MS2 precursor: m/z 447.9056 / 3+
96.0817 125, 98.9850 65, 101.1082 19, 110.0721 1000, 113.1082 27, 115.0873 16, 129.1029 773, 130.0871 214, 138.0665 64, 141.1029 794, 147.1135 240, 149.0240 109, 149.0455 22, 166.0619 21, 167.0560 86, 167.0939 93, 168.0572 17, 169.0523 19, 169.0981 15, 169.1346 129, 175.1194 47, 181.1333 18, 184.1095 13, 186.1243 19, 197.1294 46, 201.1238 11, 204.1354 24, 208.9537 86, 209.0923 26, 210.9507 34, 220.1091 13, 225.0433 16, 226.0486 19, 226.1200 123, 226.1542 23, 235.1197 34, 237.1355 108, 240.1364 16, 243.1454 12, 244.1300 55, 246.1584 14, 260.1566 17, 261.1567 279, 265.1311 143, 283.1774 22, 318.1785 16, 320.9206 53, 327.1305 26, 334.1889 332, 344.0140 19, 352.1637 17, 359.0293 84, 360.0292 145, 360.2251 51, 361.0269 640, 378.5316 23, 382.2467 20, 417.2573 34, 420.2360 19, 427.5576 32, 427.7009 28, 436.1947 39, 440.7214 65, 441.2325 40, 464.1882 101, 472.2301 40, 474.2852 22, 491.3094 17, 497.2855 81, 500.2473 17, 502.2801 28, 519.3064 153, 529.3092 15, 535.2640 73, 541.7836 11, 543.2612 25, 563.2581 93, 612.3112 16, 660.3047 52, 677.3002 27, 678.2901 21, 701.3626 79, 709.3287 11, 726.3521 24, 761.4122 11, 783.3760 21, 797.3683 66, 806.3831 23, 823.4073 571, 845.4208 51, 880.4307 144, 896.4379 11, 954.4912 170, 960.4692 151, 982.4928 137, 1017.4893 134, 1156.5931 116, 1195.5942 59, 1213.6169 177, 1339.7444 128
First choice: (cam)-KPVHPNDHVNK (favoured); or K(cam)PVHPNDHVNK (outside chance)
Positional isomers that this scan does not fully resolve.
Taxon: Mus musculus
Explained peaks (best match): 101.1082 [immonium K], 110.0721 [immonium H], 129.1029 [y1-H2O], 130.0871 [y1-NH3], 147.1135 [y1], 186.1243 [b1], 243.1454 [y2-H2O], 244.1300 [y2-NH3], 260.1566 [b4^2], 261.1567 [y2], 283.1774 [b2], 327.1305 [internal-PND], 334.1889 [internal-PVH], 352.1637 [internal-DHV], 360.2251 [y3], 382.2467 [b3], 464.1882 [internal-HPND], 491.3094 [a4], 497.2855 [y4], 502.2801 [b4-NH3], 519.3064 [b4], 563.2581 [internal-PNDHV], 612.3112 [y5], 677.3002 [internal-PNDHVN], 709.3287 [y6-NH3], 726.3521 [y6], 806.3831 [y7-NH3], 823.4073 [y7], 954.4912 [a8], 960.4692 [y8], 982.4928 [b8], 1156.5931 [y10], 1195.5942 [b10]

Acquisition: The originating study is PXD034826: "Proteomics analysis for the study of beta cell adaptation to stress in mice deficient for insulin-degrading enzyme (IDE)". The sample was prepared from Mus musculus. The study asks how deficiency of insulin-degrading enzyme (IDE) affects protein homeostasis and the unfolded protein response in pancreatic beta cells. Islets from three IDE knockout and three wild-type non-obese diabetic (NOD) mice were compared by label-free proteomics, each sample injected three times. Sample details: strain: NOD; material: pancreatic islets. enzyme=trypsin. Instrument for these spectra: timsTOF. Charge deconvolution was applied to those fragments whose charge was readable.